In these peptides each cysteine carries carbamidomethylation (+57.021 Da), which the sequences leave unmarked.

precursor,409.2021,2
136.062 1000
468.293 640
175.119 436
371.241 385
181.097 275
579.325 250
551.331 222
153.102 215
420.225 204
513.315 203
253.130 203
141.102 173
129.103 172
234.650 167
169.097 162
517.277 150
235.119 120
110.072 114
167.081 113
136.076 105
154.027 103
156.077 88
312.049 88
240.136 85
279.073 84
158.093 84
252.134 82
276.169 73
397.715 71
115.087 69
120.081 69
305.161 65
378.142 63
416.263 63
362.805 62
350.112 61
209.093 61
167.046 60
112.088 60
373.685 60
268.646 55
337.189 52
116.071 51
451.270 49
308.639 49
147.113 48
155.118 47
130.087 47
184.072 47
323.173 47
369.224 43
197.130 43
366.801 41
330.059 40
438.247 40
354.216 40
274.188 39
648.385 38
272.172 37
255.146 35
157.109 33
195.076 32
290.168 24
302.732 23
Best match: PAT(ph)PPVR (prob. 0.99)
Molecular formula: C33H57N10O12P
Precursor mass error: +0.2 ppm
Intensity explained: 35%
Observed mass: 816.390 Da
Stretches of unproven order: P1-A2
Annotated peaks: 112.088 R-17 immonium | 141.102 a2 | 157.109 y1-18 | 158.093 y1-17 | 169.097 b2 | 175.119 y1 | 234.650 y4(2+) | 252.134 b3-98 | 274.188 y2 | 276.169 y5-98(2+) | 350.112 b3 | 354.216 y3-17 | 371.241 y3 | 451.270 y4-17 | 468.293 y4 | 551.331 y5-98

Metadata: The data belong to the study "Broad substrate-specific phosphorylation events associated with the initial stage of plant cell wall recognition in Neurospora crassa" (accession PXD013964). The sample material stems from Neurospora crassa. Experimental condition: strain: FGSC 2489; genotype: wild type; medium: Vogel's salts, pre-grown on 2% sucrose; treatment: cellobiose; dose: 0.5%; time: 2 minute; extract: IMAC phosphopeptide enrichment. Instrument used: Q Exactive.